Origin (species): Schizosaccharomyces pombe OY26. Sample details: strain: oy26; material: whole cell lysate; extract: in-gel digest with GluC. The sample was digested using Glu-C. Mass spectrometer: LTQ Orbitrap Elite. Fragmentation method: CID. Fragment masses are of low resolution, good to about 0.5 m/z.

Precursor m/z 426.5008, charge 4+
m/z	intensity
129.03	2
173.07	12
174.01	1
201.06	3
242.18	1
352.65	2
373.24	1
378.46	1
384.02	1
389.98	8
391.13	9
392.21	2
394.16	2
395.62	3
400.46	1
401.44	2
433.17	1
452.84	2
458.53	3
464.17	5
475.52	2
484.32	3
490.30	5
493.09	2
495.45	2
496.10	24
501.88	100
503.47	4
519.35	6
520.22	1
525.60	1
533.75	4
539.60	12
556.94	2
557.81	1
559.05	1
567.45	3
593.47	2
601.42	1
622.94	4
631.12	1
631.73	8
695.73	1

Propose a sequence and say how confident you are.
SLLKKKKTQEQSRE (99%)

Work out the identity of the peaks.
391.13: y3
503.47: y8 2+
567.45: y9 2+
631.73: y10 2+
501.88: y12 3+
539.60: y13 3+
201.06: b2
173.07: a2
389.98: b10-NH3 3+ or b10-H2O 3+
392.21: y3 isotope

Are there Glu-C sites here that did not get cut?
1, C-terminal to E10.

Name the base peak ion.
The ion at m/z 501.88 is y12 3+, corresponding to the last 12 residues (LKKKKTQEQSRE), charge 3+.